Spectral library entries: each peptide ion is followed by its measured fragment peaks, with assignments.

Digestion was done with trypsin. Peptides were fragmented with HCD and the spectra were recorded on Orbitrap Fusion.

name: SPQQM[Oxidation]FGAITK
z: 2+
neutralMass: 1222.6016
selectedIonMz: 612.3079
m/z height label
129.102 100 y1-H2O
136.075 91
147.112 83 y1
686.382 70
175.119 54
130.086 49 y1-NH3
120.081 48 F immonium
201.123 48
844.451 47
173.462 46
159.091 45
614.361 44
157.097 39 a2
173.128 38
143.118 37
845.440 35
215.139 35
246.127 34
171.112 34
773.414 33
187.144 33
355.070 32
185.092 32 b2
568.792 29 y10 2+
207.112 29
274.121 25
260.197 25
226.118 24
219.079 24
157.133 23
345.159 22
244.165 22
197.128 22
783.407 22 y7
875.426 21
774.405 21
191.084 21
819.388 20
739.361 20
1039.520 20 y9
815.437 19
171.149 19
186.123 18
911.462 18 y8
916.470 18
978.495 17
636.372 17 y6
185.128 17
130.065 17
205.064 17
489.303 17 y5
129.066 16
233.130 16
185.164 15
318.147 15
216.097 15
212.103 15
204.134 15
244.092 15
183.113 15
556.822 15
155.081 14
675.333 14
800.464 14
126.091 14
258.144 14
199.180 14
186.087 13
902.424 13
991.485 13
173.092 13
367.198 13
141.102 13
217.081 13
548.316 13
614.424 13
382.143 13
200.139 12
794.411 12
847.464 12 y8-CH4SO
213.087 12
240.097 12
201.087 12
240.134 12
358.143 12
199.143 12
242.150 12
133.043 12
536.791 11 y10-CH4SO 2+
169.133 11
141.066 11
438.720 11
243.133 11
1010.477 11
235.107 11
277.085 11
171.076 11
143.081 11
975.520 11 y9-CH4SO
304.162 11
Probability correct: 98%

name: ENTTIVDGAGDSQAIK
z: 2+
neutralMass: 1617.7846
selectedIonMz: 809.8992
m/z height label
812.488 100
936.352 70
812.419 51
1060.524 41 y11
343.233 38
961.455 37 y10
200.139 30
410.166 29
846.429 28 y9
147.112 23 y1
428.177 22 b4-H2O
228.133 20
136.075 19
392.155 18
428.285 18
173.466 16
1162.542 15
244.092 14 b2
183.112 14
1049.437 13
1173.604 12 y12
546.323 12 y5
464.249 12
674.312 12
175.118 11
327.129 11 b3-H2O
1091.503 11
343.160 11 internal VDGA
310.175 10
718.372 10 y7
1240.610 10
226.081 9 b2-H2O
523.250 9
331.233 9 y3
210.123 9
327.202 9
1293.564 8
552.313 8
185.091 8
541.260 8 b5-H2O
724.274 8
535.287 8
254.149 8
228.097 8
299.134 8
214.118 8
1292.560 8
262.151 7
345.139 7 b3
226.118 7
481.275 7
173.091 7
676.319 7
309.191 7
233.128 7
309.118 7
1103.529 7
1392.633 7
1275.647 7 y13 13C
216.097 7 a2
201.086 7
1120.476 7
1274.650 6 y13
218.149 6
282.181 6
595.230 6
201.122 6
197.128 6
182.128 6
458.260 6
1221.526 6
435.202 6
260.196 6 y2
187.143 6
258.144 6
215.138 6
1391.627 5
272.124 5 internal VDG
298.175 5
357.176 5
801.340 5
642.812 5
186.123 5
242.149 5
642.311 5
366.140 5
789.407 5 y8
189.086 5
161.091 5
200.102 5
261.124 5
204.133 5
380.229 5
666.378 5
790.244 5
325.186 5
281.124 4
199.071 4
343.197 4
382.173 4
Probability correct: 99%

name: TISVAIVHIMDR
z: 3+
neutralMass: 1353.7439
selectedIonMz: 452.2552
m/z height label
187.144 100 a2
201.123 100
565.271 69
678.355 60
661.386 43
159.113 30
229.118 29
175.119 27 y1
258.144 25
120.081 23
157.133 23
251.150 21
393.224 21
770.394 20 y6
126.091 18
792.425 18
129.102 18
187.107 18
671.327 18 y5
136.076 16
147.112 15
185.128 13
368.192 13
365.192 12
173.465 12
215.139 12 b2
954.514 11 y8
319.197 11
130.086 10
336.167 9 y5 2+
508.250 9
534.268 9 y4
143.118 9
533.328 8
369.206 8
200.103 8
481.276 8
218.149 8
129.066 7
216.123 7
185.164 7
183.112 7
248.160 7
432.281 7
199.180 6
478.271 6
288.202 6
774.411 6
477.762 6 y8 2+
643.375 6
155.081 6
371.228 6
191.157 5
776.413 5
604.364 5
883.477 5 y7
233.164 5
142.122 5
382.208 5
240.134 5
325.187 5
268.165 5
460.287 5
171.113 5
351.165 5
960.533 5
421.185 4 y3
343.233 4
269.124 4
223.155 4
313.187 4
957.523 4
677.346 4
340.720 4
675.340 4
360.164 4
166.061 4
343.197 4
773.402 4
254.149 4
173.128 4
471.254 4
396.223 3
263.139 3
674.336 3
552.312 3
310.174 3
570.812 3 y10 2+
781.513 3
159.065 3
237.134 3
322.188 3
127.086 3
285.192 3
640.353 3
166.086 3
230.113 3
158.092 3 y1-NH3
414.233 3
297.155 3
Probability correct: 99%